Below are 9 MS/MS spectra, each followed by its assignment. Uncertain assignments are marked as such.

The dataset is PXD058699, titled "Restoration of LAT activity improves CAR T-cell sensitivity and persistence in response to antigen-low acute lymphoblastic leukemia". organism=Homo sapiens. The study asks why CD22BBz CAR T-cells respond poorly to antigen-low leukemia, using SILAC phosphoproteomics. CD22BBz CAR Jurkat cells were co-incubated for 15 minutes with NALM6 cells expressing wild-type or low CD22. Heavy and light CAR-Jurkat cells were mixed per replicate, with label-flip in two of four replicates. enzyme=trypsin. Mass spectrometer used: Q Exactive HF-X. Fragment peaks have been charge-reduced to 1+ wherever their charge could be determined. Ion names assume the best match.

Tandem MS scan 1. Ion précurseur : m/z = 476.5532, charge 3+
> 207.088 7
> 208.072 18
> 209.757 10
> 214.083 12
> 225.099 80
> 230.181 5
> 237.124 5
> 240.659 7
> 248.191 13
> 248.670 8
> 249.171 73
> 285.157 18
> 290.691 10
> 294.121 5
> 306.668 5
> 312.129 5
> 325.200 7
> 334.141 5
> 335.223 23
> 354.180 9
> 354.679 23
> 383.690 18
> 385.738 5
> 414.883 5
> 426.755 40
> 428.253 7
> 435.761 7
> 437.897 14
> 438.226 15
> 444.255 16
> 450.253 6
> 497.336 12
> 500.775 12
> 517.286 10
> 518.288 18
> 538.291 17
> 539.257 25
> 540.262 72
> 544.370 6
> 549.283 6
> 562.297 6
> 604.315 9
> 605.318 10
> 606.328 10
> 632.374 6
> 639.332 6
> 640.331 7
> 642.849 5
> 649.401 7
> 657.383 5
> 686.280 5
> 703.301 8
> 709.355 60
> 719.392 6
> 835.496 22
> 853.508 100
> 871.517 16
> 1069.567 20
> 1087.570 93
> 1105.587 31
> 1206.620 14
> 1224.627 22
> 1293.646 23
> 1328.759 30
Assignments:
497.336 → y4
249.171 → y4 2+
225.099 → b2
312.129 → b3
240.659 → y4-NH3 2+
290.691 → y5-H3PO4 2+
1105.587 → y10-H3PO4
294.121 → b3-H2O
Potential peptides:
- SHSTYSST[+79.9663]PGR[+6.0201]R[+6.0201] (tentative)
- SHST[+79.9663]YSSTPGR[+6.0201]R[+6.0201] (speculative)
The doubt is over which residue is modified.

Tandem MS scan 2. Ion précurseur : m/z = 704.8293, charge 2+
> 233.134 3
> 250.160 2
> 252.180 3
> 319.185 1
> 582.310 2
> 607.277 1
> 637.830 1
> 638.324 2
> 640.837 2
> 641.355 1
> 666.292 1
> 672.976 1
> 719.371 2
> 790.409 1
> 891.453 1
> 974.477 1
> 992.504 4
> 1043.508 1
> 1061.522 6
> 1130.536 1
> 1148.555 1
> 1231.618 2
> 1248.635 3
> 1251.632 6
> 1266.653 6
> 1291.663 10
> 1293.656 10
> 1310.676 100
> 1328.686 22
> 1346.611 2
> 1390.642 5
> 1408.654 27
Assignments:
582.310 → y4
719.371 → y5
790.409 → y6
891.453 → y7
992.504 → y8
250.160 → b2
1061.522 → y9-H3PO4
233.134 → b2-NH3
319.185 → b3-H3PO4
1130.536 → b10-H3PO4
1408.654 → precursor
Potential peptides:
- SR[+6.0201]S[+79.9663]TTAHSWQR[+6.0201] (good)

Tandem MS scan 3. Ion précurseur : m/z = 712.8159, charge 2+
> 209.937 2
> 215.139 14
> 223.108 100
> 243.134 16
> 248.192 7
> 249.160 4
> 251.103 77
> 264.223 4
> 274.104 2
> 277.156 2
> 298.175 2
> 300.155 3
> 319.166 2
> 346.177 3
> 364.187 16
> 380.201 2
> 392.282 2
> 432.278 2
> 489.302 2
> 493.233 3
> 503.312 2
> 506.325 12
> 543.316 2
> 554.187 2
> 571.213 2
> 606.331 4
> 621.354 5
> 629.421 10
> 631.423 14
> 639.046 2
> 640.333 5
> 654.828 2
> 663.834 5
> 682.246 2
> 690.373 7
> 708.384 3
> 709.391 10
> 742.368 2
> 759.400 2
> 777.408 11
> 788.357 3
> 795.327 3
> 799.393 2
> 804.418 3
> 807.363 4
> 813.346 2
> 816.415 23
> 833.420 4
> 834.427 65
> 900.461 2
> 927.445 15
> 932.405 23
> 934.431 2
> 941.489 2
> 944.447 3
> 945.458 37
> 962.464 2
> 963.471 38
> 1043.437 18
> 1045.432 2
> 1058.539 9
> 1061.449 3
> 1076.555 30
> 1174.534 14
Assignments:
264.223 → y2
392.282 → y3
506.325 → y4
621.354 → y5
708.384 → y6
932.405 → y8
1061.449 → y9
1174.534 → y10
251.103 → b2
364.187 → b3
493.233 → b4
489.302 → y4-NH3
690.373 → y6-H2O
777.408 → y7-H3PO4
834.427 → y8-H3PO4
963.471 → y9-H3PO4
1043.437 → y9-H2O
1076.555 → y10-H3PO4
346.177 → b3-H2O
223.108 → a2
663.834 → precursor-H3PO4 2+
215.139 → internal-LE-CO
243.134 → internal-LE
249.160 → internal-YL-CO
277.156 → internal-YL
300.155 → internal-LEG
Potential peptides:
- SYLEGS[+79.9663]SDNQLK[+4.0251] (tentative)
- SYLEGSS[+79.9663]DNQLK[+4.0251] (speculative)
The doubt is over which residue is modified.

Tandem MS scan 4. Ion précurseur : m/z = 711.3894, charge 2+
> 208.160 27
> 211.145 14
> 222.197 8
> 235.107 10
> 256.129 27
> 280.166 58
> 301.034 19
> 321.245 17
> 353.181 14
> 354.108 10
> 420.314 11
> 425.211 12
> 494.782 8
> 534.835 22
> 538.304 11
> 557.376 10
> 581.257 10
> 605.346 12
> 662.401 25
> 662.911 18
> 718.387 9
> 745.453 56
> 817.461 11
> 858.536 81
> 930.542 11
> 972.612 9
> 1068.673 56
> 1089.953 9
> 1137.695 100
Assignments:
208.160 → y2
321.245 → y3
420.314 → y4
557.376 → y5
745.453 → y7
858.536 → y8
1068.673 → y10
534.835 → y10 2+
354.108 → b3
1137.695 → y11-H3PO4
256.129 → b3-H3PO4
353.181 → b4-H3PO4
662.401 → precursor-H3PO4 2+
211.145 → internal-PL
425.211 → internal-STHV
662.911 → precursor-H3PO4 2+ 13C
Potential peptides:
- SVS[+79.9663]PLLSTHVLGK[+4.0251] (good)
- S[+79.9663]VSPLLSTHVLGK[+4.0251] (speculative)
The doubt is over which residue is modified.

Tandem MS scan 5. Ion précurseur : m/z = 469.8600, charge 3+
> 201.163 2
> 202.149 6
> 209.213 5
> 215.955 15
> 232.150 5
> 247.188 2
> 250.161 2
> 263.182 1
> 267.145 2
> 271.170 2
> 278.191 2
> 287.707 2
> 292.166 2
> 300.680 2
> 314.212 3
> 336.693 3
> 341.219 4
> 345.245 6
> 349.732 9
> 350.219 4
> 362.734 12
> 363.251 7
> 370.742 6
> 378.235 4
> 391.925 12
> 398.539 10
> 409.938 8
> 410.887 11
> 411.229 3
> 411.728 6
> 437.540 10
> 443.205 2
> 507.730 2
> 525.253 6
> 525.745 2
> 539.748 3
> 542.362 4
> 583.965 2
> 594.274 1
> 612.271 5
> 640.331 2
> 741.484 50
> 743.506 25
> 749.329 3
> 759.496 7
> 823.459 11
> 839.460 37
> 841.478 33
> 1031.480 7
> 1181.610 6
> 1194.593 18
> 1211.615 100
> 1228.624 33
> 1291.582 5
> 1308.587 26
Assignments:
525.253 → y4
612.271 → y5
749.329 → y6
539.748 → y8 2+
594.274 → y5-H2O
232.150 → b2-H3PO4
507.730 → b8-H3PO4 2+
Potential peptides:
- R[+6.0201]S[+79.9663]R[+6.0201]S[+79.9663]HSDNDR[+6.0201] (good)

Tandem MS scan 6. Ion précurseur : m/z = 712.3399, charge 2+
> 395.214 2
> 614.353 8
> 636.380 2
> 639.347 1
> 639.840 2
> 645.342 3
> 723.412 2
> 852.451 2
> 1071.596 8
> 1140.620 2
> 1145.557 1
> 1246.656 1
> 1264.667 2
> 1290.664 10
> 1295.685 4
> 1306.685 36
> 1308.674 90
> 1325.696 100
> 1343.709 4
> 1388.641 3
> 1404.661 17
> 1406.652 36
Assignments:
636.380 → y6
723.412 → y7
852.451 → y8
1071.596 → y10
1140.620 → y11-H3PO4
1145.557 → b12-H3PO4
Potential peptides:
- QGS[+79.9663]GR[+6.0201]ESPSLASR[+6.0201] (good)

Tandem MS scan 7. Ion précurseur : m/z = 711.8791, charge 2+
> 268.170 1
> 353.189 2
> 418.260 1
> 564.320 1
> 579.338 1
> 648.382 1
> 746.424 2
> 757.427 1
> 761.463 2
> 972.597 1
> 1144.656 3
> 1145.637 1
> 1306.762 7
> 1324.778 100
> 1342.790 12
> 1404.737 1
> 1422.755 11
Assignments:
353.189 → y3
579.338 → y5
564.320 → b5
648.382 → y6-H3PO4
761.463 → y7-H3PO4
746.424 → b7-H3PO4
972.597 → b9-H3PO4
1144.656 → b11-H3PO4
1422.755 → precursor
Potential peptides:
- SNSLR[+6.0201]LS[+79.9663]LIGDR[+6.0201] (good)

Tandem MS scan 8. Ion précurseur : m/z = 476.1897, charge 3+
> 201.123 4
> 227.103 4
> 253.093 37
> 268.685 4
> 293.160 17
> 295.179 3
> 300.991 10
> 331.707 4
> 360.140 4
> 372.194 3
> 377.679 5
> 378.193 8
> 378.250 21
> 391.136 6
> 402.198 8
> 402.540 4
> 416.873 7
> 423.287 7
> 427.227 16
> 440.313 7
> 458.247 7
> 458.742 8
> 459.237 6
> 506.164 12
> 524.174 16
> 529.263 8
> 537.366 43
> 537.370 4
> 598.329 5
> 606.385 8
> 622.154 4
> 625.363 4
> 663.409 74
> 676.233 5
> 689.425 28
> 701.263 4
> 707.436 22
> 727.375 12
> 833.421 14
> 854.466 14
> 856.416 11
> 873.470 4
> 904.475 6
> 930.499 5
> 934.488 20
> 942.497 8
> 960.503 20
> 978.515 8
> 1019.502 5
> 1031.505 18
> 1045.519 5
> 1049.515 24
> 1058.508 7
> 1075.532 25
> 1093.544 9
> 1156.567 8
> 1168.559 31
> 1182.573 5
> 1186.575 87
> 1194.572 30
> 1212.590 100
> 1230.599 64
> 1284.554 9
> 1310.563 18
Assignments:
440.313 → y3
537.366 → y4
253.093 → b2
622.154 → b5
423.287 → y3-NH3
606.385 → y5-H3PO4
707.436 → y6-H3PO4
524.174 → b5-H3PO4
Potential peptides:
- HDS[+79.9663]SDTS[+79.9663]PPR[+6.0201]R[+6.0201] (tentative)
- HDSS[+79.9663]DTS[+79.9663]PPR[+6.0201]R[+6.0201] (speculative)
The doubt is over which residue is modified.

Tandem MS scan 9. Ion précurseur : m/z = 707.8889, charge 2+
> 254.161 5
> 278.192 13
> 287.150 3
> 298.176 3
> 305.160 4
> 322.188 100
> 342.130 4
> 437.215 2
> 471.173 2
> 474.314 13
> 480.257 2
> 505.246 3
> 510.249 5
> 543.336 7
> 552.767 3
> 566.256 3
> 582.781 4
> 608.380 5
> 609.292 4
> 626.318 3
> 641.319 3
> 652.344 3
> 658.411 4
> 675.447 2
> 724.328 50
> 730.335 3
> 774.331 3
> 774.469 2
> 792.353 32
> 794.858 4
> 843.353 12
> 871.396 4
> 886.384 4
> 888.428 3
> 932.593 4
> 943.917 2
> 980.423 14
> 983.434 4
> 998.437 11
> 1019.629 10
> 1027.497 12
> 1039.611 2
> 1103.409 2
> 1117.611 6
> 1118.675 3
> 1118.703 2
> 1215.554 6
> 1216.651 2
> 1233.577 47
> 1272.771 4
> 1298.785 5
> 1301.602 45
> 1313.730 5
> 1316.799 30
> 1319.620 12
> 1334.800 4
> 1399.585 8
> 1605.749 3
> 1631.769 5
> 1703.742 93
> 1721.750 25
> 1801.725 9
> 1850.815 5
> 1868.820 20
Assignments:
278.192 → y2
474.314 → y4
641.319 → y5
1117.611 → y10
1313.730 → y12
298.176 → b3
774.469 → b8
543.336 → y5-H3PO4
675.447 → y6-H3PO4
932.593 → y9-H3PO4
1019.629 → y10-H3PO4
1118.703 → y11-H3PO4
608.380 → y12-H3PO4 2+
1039.611 → b11-H3PO4
Potential peptides:
- TPVSGSLK[+4.0251]S[+79.9663]PVPR[+6.0201] (good)